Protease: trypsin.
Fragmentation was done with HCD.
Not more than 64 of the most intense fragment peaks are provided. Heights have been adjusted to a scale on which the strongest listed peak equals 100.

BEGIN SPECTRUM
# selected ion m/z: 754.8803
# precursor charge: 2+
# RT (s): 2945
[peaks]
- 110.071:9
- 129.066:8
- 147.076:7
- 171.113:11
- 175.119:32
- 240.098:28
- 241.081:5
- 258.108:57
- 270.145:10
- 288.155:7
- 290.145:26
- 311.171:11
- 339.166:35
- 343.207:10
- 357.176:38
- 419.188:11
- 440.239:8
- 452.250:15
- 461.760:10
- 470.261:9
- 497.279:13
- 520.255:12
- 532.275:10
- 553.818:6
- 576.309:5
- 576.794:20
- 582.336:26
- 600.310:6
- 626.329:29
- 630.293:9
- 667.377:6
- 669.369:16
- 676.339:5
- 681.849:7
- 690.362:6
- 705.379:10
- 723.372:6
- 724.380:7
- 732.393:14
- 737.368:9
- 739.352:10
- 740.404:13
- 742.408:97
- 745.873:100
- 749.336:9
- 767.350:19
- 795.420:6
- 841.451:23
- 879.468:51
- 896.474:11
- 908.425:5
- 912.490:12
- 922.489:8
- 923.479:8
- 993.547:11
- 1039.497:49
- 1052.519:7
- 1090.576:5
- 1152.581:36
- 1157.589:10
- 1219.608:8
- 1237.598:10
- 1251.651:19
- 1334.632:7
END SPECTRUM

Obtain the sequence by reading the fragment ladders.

The precursor at m/z 754.8803 with charge 2+ has a neutral mass of 1507.746 Da.

Here is the y series, read from the C-terminus and starting from water plus a proton (19.018):
y1 175.119: +156.101 = R
y2 290.145: +115.026 = D
y3 419.188: +129.043 = E
y4 532.275: +113.087 = L/I
y6 742.408: +210.133 = a gap that could be L/I + P
y7 879.468: +137.060 = H
y8 1039.497: +160.029 = C(+57.02)
y9 1152.581: +113.084 = L/I
y10 1251.651: +99.070 = V
Subtract the last y ion from the whole peptide (MH+): 257.10 = a gap that could be A + W, or C(+57.02) + P, or E + Q

b series | from N-terminus | start H+ (1.007):
b2 258.108: +257.101 = a gap that could be A + W, or C(+57.02) + P, or E + Q
b3 357.176: +99.068 = V
b4 470.261: +113.085 = L/I
b5 630.293: +160.032 = C(+57.02)
b6 767.350: +137.057 = H
b ion 1090.576: +323.226 = an unread stretch
b ion 1219.608: +129.032 = E
b ion 1334.632: +115.024 = D
Subtracting water and the last b ion from MH+: 156.11 = R

These singly charged ions give only part of the sequence: [gap 257.101]VLC[Carbamidomethyl]H[gap 210.133]LEDR. L stands for leucine or isoleucine, which have the same mass.

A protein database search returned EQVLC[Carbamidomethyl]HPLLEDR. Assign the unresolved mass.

257.101 Da is EQ, whose residues add up to 257.101.
210.133 Da is PL, whose residues add up to 210.137.
The whole peptide comes to 1507.745 Da, against 1507.746 measured.

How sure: 99%
Peak assignments:
175.119,y1
290.145,y2
419.188,y3
532.275,y4
742.408,y6
879.468,y7
440.239,y7^2
1039.497,y8
520.255,y8^2
1152.581,y9
576.794,y9^2
1251.651,y10
626.329,y10^2
690.362,y11^2
258.108,b2
357.176,b3
470.261,b4
630.293,b5
767.350,b6
1090.576,b9
1219.608,b10
1334.632,b11
681.849,y11-NH3^2
240.098,b2-H2O
241.081,b2-NH3
339.166,b3-H2O
452.250,b4-H2O
749.336,b6-H2O
739.352,a6
745.873,p-H2O^2
110.071,imm. H
Another precursor seems to contribute: ATRAPVASPAALGSTATASPAAPAR, charge 3, m/z 755.07; its peaks: y3 343.207, y6 582.336, y7 669.369, y8 740.404, y9 841.451, y10 912.490, b11 993.547, y13 1157.589